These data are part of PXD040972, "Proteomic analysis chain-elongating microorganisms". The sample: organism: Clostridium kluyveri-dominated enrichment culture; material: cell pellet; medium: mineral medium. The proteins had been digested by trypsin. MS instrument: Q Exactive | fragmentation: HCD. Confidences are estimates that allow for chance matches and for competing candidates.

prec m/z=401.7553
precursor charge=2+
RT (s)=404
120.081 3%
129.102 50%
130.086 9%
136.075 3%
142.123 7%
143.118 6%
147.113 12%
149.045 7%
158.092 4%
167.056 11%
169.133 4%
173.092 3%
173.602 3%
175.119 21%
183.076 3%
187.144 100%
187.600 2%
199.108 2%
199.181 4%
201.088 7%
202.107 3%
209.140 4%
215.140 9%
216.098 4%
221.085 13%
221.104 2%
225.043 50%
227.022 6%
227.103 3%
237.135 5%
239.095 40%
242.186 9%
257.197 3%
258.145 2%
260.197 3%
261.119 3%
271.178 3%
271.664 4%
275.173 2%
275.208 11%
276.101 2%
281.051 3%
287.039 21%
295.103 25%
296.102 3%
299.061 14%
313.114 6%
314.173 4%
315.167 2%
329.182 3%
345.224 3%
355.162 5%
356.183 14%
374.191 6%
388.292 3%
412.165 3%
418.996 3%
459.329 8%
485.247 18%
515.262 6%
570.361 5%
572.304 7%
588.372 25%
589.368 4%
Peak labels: y1-H2O = 129.10; y1-NH3 = 130.09; y1 = 147.11; a2 = 187.14; b2 = 215.14; y2-H2O = 257.20; y2 = 275.21; internal-IEA = 314.17; y3 = 388.29; y4 = 459.33; y5-H2O = 570.36; y5 = 588.37
Shortlist:
* TIEALKK, 95%
Elemental formula: C36H67N9O11; Calculated monoisotopic mass: 801.4960 Da; Intensity explained: 38%; Cleavages seen: 5 of 6; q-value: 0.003; Observed mass: 801.496 Da; Order not shown by the fragments: T1-I2